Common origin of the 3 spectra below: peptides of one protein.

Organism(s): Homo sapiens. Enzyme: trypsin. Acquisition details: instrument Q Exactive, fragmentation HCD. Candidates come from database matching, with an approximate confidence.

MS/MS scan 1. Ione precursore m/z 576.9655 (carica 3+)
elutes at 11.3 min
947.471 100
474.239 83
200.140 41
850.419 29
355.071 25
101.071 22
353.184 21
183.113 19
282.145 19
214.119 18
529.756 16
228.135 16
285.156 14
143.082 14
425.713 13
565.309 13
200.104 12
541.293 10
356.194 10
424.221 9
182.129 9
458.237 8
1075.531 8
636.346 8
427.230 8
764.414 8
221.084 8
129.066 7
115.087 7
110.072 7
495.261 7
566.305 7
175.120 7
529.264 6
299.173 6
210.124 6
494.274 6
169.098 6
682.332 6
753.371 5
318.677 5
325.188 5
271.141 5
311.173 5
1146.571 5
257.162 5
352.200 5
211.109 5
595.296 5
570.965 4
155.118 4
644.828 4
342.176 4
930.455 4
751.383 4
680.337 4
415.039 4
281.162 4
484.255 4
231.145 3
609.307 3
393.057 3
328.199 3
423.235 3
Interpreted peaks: 175.120 = y1 +R; 458.237 = y4 +GPE; 595.296 = y5 +H; 682.332 = y6 +S; 753.371 = y7 +A; 850.419 = y8 +P; 425.713 = y8²⁺; 947.471 = y9 +P; 474.239 = y9²⁺; 1075.531 = y10 +Q; 1146.571 = y11 +A; 609.307 = y12²⁺ +A; 644.828 = y13²⁺ +A; 680.337 = y14²⁺ +A; 751.383 = y16²⁺ +AA; 228.135 = b2 +QV; 299.173 = b3 +A; 529.264 = y10-H2O²⁺; 529.756 = y10-NH3²⁺; 210.124 = b2-H2O; 211.109 = b2-NH3; 281.162 = b3-H2O; 282.145 = b3-NH3; 352.200 = b4-H2O; 353.184 = b4-NH3; 423.235 = b5-H2O; 424.221 = b5-NH3; 494.274 = b6-H2O; 495.261 = b6-NH3; 565.309 = b7-H2O; 636.346 = b8-H2O; 764.414 = b9-H2O; 101.071 = a1; 200.140 = a2; 570.965 = precursor-H2O³⁺; 115.087 = internal AA-CO; 143.082 = internal AA; 169.098 = internal PA; 200.104 = internal AQ; 214.119 = internal AAA; 271.141 = internal AAQ; 285.156 = internal AAAA; 342.176 = internal AAAQ; 110.072 = immonium H
Hits:
1. QVAAAAAAQPPASHGPER [confident]

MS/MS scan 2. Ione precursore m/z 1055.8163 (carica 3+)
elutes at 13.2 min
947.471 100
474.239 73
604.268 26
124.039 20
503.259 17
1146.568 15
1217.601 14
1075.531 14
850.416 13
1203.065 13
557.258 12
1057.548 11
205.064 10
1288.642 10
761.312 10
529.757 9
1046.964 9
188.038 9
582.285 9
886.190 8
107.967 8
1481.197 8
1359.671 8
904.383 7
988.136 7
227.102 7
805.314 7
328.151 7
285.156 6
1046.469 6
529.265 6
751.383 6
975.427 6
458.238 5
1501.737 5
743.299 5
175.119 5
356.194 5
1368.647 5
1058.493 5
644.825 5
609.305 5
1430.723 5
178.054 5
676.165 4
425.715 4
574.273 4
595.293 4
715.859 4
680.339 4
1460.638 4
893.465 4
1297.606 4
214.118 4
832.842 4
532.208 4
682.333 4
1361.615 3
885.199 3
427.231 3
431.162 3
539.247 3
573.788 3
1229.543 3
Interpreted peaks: 175.119 = y1 +R; 458.238 = y4 +GPE; 595.293 = y5 +H; 682.333 = y6 +S; 850.416 = y8 +PA; 425.715 = y8²⁺; 947.471 = y9 +P; 474.239 = y9²⁺; 1075.531 = y10 +Q; 1146.568 = y11 +A; 573.788 = y11²⁺; 1217.601 = y12 +A; 609.305 = y12²⁺; 1288.642 = y13 +A; 644.825 = y13²⁺; 1359.671 = y14 +A; 680.339 = y14²⁺; 1430.723 = y15 +A; 715.859 = y15²⁺; 1501.737 = y16 +A; 751.383 = y16²⁺; 893.465 = y19²⁺ +GQV; 1203.065 = y24²⁺; 1481.197 = y29²⁺; 205.064 = b2 +GM[Oxidation]; 431.162 = b4 +PE; 532.208 = b5 +T; 761.312 = b7 +TQ; 1229.543 = b11; 832.842 = b15²⁺; 1058.493 = y10-NH3; 529.265 = y10-H2O²⁺; 529.757 = y10-NH3²⁺; 743.299 = b7-H2O; 214.118 = internal AAA; 227.102 = internal PE; 285.156 = internal GQV; 328.151 = internal PET; 356.194 = internal GQVA; 557.258 = internal PETTQ
Hits:
1. GM[Oxidation]PETTQPDKQC[Trioxidation]GQVAAAAAAQPPASHGPER [probable]

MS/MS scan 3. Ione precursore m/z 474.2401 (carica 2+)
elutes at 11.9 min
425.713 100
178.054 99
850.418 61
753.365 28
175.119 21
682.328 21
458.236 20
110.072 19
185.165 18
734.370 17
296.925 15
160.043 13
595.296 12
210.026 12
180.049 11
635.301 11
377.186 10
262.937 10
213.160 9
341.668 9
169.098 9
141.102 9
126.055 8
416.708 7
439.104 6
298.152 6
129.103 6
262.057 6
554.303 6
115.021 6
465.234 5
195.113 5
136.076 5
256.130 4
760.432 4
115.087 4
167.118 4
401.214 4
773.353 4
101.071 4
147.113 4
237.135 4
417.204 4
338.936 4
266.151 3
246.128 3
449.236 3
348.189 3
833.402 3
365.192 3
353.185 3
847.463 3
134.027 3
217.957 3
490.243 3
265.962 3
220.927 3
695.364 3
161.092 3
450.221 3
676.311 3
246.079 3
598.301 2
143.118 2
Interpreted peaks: 175.119 = y1 +R; 401.214 = y3 +PE; 458.236 = y4 +G; 595.296 = y5 +H; 298.152 = y5²⁺; 682.328 = y6 +S; 341.668 = y6²⁺; 753.365 = y7 +A; 377.186 = y7²⁺; 850.418 = y8 +P; 425.713 = y8²⁺; 195.113 = b2 +PP; 266.151 = b3 +A; 353.185 = b4 +S; 490.243 = b5 +H; 773.353 = b8 +GPE; 416.708 = y8-H2O²⁺; 417.204 = y8-NH3²⁺; 167.118 = a2; 465.234 = precursor-H2O²⁺; 141.102 = internal PA-CO; 169.098 = internal PA; 256.130 = internal PAS; 110.072 = immonium H
Hits:
1. PPASHGPER [confident]

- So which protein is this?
  BAG family molecular chaperone regulator 3 (BAG3, O95817).

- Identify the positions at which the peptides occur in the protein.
  GMPETTQPDKQCGQVAAAAAAQPPASHGPER (140-170), QVAAAAAAQPPASHGPER (153-170), PPASHGPER (162-170).

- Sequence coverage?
  The coverage comes to 31 of 575 residues, or 5%.